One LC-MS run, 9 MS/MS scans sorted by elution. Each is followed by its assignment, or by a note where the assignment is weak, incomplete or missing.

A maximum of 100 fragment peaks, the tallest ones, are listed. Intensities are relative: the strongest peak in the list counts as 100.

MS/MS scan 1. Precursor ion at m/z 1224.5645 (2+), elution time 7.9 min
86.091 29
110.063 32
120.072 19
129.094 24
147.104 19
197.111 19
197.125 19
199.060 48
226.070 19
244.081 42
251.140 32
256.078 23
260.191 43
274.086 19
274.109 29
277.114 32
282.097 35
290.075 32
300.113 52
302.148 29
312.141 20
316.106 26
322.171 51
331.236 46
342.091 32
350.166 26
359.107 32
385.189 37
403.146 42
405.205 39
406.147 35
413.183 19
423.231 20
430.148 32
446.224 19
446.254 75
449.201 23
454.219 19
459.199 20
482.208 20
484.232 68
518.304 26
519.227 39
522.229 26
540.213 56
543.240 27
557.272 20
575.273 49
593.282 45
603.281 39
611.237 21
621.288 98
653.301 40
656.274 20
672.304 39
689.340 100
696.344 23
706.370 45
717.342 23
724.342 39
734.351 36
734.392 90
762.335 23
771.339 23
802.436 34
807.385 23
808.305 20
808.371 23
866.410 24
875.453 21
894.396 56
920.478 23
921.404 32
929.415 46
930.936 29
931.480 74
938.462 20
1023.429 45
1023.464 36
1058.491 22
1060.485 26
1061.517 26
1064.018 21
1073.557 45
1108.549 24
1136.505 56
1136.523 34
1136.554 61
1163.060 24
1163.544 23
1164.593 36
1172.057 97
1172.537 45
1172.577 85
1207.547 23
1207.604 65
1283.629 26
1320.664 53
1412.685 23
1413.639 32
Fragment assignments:
260.19 y2
331.24 y3
446.25 y4
689.34 y6
802.44 y7
931.48 y8
1060.49 y9
1207.60 y10
1320.66 y11
621.29 b10 2+
557.27 y5-H2O
672.30 y6-NH3
Sequence: DMTIAH[+57.0215]LC[+57.0215]EIFEEINEDALK, probability 0.15; alternatively DM[+57.0215]TIAHLC[+57.0215]EIFEEINEDALK, probability 0.10
The peaks do not settle the modification site.

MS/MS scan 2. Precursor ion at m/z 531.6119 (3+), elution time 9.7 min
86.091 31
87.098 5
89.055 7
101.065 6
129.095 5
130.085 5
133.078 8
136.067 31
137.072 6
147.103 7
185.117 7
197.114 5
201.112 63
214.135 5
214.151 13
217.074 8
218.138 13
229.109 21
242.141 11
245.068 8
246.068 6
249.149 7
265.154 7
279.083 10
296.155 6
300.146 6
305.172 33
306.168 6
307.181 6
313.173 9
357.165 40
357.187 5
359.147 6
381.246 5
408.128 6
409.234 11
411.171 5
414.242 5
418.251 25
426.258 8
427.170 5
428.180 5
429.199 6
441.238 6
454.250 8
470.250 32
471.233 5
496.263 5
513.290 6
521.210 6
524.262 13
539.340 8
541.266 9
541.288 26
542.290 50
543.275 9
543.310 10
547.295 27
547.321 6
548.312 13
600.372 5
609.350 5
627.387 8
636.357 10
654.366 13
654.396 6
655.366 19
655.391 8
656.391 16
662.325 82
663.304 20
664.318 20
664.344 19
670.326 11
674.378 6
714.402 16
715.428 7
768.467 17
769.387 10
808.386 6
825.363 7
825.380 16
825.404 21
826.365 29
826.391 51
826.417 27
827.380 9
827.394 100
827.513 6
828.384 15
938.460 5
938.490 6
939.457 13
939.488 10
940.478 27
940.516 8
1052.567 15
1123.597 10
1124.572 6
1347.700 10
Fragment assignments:
305.17 y3
418.25 y4
547.32 y5
662.33 y6
825.40 y7
938.49 y8
229.11 b2
357.19 b3
470.25 b4
541.29 b5
654.40 b6
130.09 y1-NH3
101.07 y2-NH3 2+
265.15 y5-H2O 2+
808.39 y7-NH3
609.35 y11-H2O 2+
524.26 b5-NH3
636.36 b6-H2O
201.11 a2
513.29 a5
408.13 int YDE
426.26 int IQIA
521.21 int LYDE
542.29 b5 13C
655.39 b6 13C
826.42 y7 13C
939.49 y8 13C
Sequence: DIQIAILYDELSAK isolated at M+1, probability 0.45; alternatively DIQ[+0.9840]IAILYDELSAK, probability 0.20
Deamidation and a 13C precursor both add about 1 Da.

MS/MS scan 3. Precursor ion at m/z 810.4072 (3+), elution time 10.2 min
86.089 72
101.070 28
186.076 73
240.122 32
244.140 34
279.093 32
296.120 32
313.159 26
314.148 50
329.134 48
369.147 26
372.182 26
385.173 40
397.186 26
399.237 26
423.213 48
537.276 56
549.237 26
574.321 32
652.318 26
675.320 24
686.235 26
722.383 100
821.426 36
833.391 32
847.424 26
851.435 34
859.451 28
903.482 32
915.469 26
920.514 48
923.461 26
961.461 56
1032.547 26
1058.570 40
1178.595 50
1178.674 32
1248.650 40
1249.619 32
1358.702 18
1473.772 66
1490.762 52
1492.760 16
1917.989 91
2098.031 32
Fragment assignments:
423.21 y3
537.28 y4
722.38 y5
821.43 y6
920.51 y7
1248.65 y10
1490.76 y12
923.46 y15 2+
1058.57 y18 2+
314.15 b3
385.17 b4
903.48 y7-NH3
1358.70 y11-H2O
1473.77 y12-NH3
2098.03 y18-H2O
1492.76 b14-NH3
399.24 int VK[+57.0215]N
101.07 imm(Q)
Sequence: NAQAQAEILNQAEQVVK[+57.0215]NFEK, probability 0.85
Modifications: carbamidomethylation on K17
Order not shown by the fragments: N1-Q3, Q5-A6, E7-L9, N10-Q11, A12-Q14, F19-K21

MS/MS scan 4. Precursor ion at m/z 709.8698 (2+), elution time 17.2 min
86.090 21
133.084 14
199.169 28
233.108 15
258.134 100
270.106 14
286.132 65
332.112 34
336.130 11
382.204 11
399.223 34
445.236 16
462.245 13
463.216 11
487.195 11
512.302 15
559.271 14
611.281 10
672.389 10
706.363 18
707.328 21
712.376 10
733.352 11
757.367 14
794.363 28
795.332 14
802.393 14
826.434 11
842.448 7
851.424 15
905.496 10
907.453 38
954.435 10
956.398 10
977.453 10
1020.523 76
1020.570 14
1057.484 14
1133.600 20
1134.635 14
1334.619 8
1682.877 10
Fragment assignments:
463.22 y4
707.33 y6
794.36 y7
907.45 y8
1020.52 y9
1133.60 y10
286.13 b2
399.22 b3
512.30 b4
559.27 y5-NH3
445.24 y8-H2O 2+
258.13 a2
Sequence: [+57.0215]-DLIIISMLNSDK, probability 0.60; alternatively D[+57.0215]LIIISMLNSDK, probability 0.10
The peaks do not settle the modification site.

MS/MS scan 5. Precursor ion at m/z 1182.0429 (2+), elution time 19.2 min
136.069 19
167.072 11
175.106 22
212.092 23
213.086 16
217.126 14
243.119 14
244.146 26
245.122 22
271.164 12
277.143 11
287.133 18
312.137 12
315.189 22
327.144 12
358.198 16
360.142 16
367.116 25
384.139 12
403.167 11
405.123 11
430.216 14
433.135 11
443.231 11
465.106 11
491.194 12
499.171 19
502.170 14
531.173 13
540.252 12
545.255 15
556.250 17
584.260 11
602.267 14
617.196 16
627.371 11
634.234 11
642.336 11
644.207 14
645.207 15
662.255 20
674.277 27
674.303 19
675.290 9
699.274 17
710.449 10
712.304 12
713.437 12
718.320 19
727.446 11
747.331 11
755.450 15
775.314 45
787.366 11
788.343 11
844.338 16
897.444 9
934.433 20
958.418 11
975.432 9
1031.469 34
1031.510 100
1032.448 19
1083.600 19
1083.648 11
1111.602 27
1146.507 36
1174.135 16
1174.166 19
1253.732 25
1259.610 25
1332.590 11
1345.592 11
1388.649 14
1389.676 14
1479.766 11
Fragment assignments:
315.19 y3
430.22 y4
545.26 y5
674.30 y6
787.37 y7
934.43 y8
1031.51 y9
1146.51 y10
1259.61 y11
1388.65 y12
213.09 b2
499.17 b5
662.26 b6
775.31 b7
975.43 b9
1332.59 b12
644.21 b6-H2O
645.21 b6-NH3
844.34 b8-H2O
958.42 b9-NH3
634.23 a6
747.33 a7
Sequence: DPNN[+0.9840]GYISLEIDPFLEDDAPK, probability 0.85; alternatively DPN[+0.9840]NGYISLEIDPFLEDDAPK, probability 0.15
The peaks do not settle the modification site.
Modifications: deamidation on N4
Protein match: Transaldolase (tal, A0AAE7P948)
Location: 87-107
Order not shown by the fragments: D1-P2, N3-G5, S8-L9, A19-K21

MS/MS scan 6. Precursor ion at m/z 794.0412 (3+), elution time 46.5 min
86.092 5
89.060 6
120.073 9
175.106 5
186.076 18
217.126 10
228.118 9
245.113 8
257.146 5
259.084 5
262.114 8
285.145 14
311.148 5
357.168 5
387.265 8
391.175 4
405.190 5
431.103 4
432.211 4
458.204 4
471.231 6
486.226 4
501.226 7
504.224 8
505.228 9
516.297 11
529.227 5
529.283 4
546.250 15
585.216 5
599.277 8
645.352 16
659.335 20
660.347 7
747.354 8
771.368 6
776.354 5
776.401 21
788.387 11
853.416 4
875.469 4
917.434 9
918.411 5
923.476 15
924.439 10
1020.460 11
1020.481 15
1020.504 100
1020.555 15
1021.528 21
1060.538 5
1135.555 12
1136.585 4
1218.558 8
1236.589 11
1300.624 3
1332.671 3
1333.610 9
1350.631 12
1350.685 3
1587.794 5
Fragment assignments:
387.27 y3
516.30 y4
645.35 y5
776.40 y6
923.48 y7
1020.50 y8
1135.56 y9
1236.59 y10
1350.63 y11
285.15 b3
432.21 b4
546.25 b5
659.34 b6
788.39 b7
917.43 b8
1218.56 y10-H2O
1332.67 y11-H2O
1333.61 y11-NH3
529.23 b5-NH3
771.37 b7-NH3
1587.79 b14-NH3
262.11 int FN
357.17 int NIE
660.35 b6 13C
Sequence: [+57.0215]-AGVFNIEELNTDPFMEELVR, probability 0.70

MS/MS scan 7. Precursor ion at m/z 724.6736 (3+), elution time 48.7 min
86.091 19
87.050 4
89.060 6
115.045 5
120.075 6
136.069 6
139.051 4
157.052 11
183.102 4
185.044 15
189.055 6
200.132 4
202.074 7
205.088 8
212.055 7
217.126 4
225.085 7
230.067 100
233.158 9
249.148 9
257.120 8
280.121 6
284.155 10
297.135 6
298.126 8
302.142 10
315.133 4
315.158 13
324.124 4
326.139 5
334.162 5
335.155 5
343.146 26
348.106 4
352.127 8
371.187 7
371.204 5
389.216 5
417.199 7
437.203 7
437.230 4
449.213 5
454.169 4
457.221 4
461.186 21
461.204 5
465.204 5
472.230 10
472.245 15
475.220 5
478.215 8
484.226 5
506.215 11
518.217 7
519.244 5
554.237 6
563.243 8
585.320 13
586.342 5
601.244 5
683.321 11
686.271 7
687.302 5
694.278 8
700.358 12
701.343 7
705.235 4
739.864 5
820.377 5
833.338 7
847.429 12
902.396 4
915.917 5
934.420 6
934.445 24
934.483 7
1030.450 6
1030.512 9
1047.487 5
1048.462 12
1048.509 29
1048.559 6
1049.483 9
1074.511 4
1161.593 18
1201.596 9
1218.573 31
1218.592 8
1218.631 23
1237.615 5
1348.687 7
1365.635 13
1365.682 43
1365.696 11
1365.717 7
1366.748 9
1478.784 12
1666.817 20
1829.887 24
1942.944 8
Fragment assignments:
371.20 y3
472.25 y4
585.32 y5
700.36 y6
847.43 y7
934.45 y8
1048.51 y9
1161.59 y10
1218.59 y11
1365.68 y12
683.32 y12 2+
1478.78 y13
739.86 y13 2+
1666.82 y15
1829.89 y16
1942.94 y17
230.07 b2
343.15 b3
506.22 b4
563.24 b5
694.28 b6
284.16 y5-H2O 2+
1030.51 y9-H2O
1201.60 y11-NH3
1348.69 y12-NH3
326.14 b3-NH3
202.07 a2
315.16 a3
352.13 int YGM
417.20 int DITS
449.21 int GMIF
Sequence: NN[+0.9840]LYGMIFGLNSFDITSHK, probability 0.65; alternatively N[+0.9840]NLYGMIFGLNSFDITSHK, probability 0.35
The peaks do not settle the modification site.

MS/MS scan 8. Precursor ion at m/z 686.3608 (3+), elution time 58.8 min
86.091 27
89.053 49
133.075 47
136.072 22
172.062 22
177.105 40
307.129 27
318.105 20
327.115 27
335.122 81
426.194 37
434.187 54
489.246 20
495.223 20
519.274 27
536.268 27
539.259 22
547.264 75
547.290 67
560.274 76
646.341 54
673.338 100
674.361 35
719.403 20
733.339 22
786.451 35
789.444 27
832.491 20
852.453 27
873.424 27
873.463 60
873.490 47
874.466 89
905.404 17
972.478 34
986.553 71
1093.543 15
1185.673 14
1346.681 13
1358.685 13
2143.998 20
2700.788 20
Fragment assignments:
489.25 y4
560.27 y5
673.34 y6
786.45 y7
873.49 y8
986.55 y9
335.12 b2
434.19 b3
547.29 b4
646.34 b5
972.48 b8
318.11 b2-NH3
307.13 a2
426.19 int VPDN
136.07 imm(Y)
Sequence: [+57.0215]-NYVLVPDNVISLLAENAR, probability 0.70

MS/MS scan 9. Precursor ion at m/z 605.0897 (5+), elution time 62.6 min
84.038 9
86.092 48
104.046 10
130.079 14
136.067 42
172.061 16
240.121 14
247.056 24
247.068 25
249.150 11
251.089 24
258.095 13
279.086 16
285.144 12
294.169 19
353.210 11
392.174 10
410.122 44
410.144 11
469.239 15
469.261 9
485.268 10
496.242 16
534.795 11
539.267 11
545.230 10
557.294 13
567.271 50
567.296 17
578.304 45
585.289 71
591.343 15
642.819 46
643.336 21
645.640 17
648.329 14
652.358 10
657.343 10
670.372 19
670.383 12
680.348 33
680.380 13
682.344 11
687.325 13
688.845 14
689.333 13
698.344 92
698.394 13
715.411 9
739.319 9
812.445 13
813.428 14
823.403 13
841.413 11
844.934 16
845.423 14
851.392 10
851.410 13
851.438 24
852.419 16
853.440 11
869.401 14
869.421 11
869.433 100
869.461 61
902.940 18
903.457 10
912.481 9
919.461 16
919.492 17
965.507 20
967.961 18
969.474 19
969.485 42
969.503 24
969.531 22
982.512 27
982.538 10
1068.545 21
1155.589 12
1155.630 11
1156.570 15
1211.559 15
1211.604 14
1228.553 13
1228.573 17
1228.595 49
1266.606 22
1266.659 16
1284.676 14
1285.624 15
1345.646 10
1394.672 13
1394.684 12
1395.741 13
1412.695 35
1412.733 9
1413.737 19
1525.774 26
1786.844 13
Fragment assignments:
591.34 y5
585.29 b5
698.39 b6
812.45 b7
869.46 b8
982.54 b9
557.29 b10 2+
1228.60 b11
1155.59 y10-H2O
1156.57 y10-NH3
578.30 y10-H2O 2+
1068.55 y18-NH3 2+
496.24 b4-H2O
567.30 b5-H2O
680.38 b6-H2O
851.44 b8-H2O
852.42 b8-NH3
965.51 b9-NH3
1211.56 b11-NH3
687.33 b12-H2O 2+
410.14 int MDY
Sequence: ELRDALNGIMDYLQESVGTH[+57.0215]MPSIFK, probability 0.10; alternatively ELRDALNGIMD[+57.0215]YLQESVGTHMPSIFK, probability 0.10; alternatively ELRDALNGIMDYLQESVGTHM[+57.0215]PSIFK, probability 0.10; alternatively ELRDALNGIM[+57.0215]DYLQESVGTHMPSIFK, probability 0.05
The peaks do not settle the modification site.

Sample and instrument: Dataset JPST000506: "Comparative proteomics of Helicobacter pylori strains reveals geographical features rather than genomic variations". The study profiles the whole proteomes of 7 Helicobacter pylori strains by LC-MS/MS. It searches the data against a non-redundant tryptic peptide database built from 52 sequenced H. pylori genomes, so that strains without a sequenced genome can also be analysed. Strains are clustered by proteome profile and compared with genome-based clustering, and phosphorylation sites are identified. Sample conditions: organism: Helicobacter pylori. Proteins were proteolysed with trypsin.